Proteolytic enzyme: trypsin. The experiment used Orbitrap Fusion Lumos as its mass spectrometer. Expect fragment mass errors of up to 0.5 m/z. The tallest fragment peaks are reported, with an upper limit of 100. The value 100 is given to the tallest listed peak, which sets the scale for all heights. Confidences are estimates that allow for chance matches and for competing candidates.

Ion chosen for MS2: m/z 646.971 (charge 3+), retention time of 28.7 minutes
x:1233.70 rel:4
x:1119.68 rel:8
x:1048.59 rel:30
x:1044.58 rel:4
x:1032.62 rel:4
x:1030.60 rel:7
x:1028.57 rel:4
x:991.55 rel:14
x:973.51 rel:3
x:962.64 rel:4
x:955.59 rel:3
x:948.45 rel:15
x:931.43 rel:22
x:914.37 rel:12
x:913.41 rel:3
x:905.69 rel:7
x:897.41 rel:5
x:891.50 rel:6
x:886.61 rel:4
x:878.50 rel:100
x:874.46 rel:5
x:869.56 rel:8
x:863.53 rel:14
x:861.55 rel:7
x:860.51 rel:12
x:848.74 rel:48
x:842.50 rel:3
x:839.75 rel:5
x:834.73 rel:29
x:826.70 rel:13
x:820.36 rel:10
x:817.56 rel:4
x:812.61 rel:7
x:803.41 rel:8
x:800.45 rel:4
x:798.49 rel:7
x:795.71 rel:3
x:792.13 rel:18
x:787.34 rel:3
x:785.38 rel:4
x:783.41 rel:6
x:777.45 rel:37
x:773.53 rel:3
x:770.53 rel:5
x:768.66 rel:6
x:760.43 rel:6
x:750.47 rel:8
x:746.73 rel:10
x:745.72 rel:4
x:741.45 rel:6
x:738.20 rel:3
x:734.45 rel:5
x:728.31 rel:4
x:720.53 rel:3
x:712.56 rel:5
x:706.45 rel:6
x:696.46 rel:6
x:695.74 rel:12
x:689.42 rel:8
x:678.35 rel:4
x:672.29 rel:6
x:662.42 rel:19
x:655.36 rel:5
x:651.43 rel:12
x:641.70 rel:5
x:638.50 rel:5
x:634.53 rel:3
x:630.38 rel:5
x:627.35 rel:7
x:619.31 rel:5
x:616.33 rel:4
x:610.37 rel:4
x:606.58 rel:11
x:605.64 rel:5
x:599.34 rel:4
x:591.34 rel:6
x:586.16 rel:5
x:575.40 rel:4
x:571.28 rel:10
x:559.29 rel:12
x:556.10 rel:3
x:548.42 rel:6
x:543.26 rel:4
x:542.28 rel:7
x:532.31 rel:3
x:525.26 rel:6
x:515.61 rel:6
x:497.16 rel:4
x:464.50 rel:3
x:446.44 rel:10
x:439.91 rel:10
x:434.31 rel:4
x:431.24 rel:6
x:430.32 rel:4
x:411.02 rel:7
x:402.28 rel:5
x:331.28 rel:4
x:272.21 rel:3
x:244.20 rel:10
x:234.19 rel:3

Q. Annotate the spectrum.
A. 234.19 [y2]; 431.24 [b4]; 434.31 [y4]; 439.91 [y8++]; 446.44 [b8++]; 542.28 [b5-NH3]; 548.42 [y5]; 559.29 [b5]; 662.42 [y6]; 689.42 [b6-NH3]; 706.45 [b6]; 760.43 [y7-NH3]; 777.45 [y7]; 820.36 [b7]; 863.53 [a8]; 878.50 [y8]; 891.50 [b8]; 931.43 [b9-NH3]; 948.45 [b9]; 991.55 [y9]; 1048.59 [y10]; 1119.68 [y11]; 1233.70 [y12]

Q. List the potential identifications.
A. MANNQFNAGITDNNSLSK
Assignment confidence: 99%

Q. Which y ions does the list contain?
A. y2, y4, y5, y6, y7, y8, y9, y10, y11 and y12.

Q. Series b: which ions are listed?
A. b4, b5, b6, b7, b8 and b9.